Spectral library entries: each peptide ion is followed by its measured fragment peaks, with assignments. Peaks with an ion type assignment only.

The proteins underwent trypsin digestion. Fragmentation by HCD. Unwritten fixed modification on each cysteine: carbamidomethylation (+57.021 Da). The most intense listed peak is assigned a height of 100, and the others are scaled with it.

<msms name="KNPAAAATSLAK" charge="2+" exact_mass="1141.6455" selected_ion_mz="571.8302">
<Mz>129.1023 147.1128 169.0972 218.1499 226.1186 243.1451 450.7610 465.2458 519.3139 563.3167 590.3501 661.3867 732.4243 803.4608 812.4247 900.5132 1014.5557</Mz>
<int>55.03 7.43 3.36 8.03 19.04 13.24 14.20 3.27 5.39 7.14 7.16 12.77 15.23 9.20 3.11 100.00 17.14</int>
<assignment>"y1-18" "y1" "int PA" "y2" "b2-17" "b2" "y10^2" "b5-17" "y5" "prec-17^2" "y6" "y7" "y8" "y9" "b9" "y10" "y11"</assignment>
</msms>
Estimated probability: 0.99

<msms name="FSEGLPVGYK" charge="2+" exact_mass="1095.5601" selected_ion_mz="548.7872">
<Mz>120.0808 129.1022 130.0862 136.0757 147.1128 171.1127 207.1127 217.0971 235.1076 367.1975 563.3185 733.4240 844.4556 862.4668 949.4981</Mz>
<int>100.00 24.90 13.34 14.15 22.78 14.78 43.43 14.71 23.86 24.57 83.94 47.05 9.77 55.86 60.01</int>
<assignment>"imm F" "y1-18" "y1-17" "imm Y" "y1" "int GL" "a2" "b2-18" "b2" "y3" "y5" "y7" "y8-18" "y8" "y9"</assignment>
</msms>
Estimated probability: 0.99